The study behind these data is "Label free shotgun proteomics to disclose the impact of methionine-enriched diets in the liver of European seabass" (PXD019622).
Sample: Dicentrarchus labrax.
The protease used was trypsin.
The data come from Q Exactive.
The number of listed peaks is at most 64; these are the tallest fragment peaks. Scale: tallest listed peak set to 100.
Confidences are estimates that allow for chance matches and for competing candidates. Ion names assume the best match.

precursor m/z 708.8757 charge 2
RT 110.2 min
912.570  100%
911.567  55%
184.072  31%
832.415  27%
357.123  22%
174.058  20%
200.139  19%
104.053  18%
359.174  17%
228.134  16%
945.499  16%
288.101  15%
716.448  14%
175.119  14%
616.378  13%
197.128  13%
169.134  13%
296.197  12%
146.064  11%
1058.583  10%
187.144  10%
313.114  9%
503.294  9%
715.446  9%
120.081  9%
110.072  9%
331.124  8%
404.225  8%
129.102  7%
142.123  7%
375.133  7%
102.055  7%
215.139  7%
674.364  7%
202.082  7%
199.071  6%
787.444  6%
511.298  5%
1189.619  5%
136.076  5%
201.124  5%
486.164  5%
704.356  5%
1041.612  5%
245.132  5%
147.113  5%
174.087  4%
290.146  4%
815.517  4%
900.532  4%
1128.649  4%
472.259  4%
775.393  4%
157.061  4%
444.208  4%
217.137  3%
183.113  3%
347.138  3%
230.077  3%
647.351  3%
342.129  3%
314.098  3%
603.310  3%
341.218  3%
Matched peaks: imm. E = 102.055; imm. M = 104.053; y1 = 175.119; a2 = 200.139; b2 = 228.134; y2 = 290.146; b3 = 359.174; b4 = 472.259; y5 = 603.310; y6 = 704.356; y7 = 775.393; y8 = 832.415; y9 = 945.499; y10 = 1058.583; y11 = 1189.619
Shortlist:
#1 NLMLLGATAIEDR - fairly confident
Monoisotopic mass: 1415.7442 Da
Matched intensity: 24%
Backbone bonds with an ion: 9 of 12
Protein match: Phospholipid-transporting ATPase (atp8a2, A0A8C4EJH2)
Precursor neutral mass: 1415.737 Da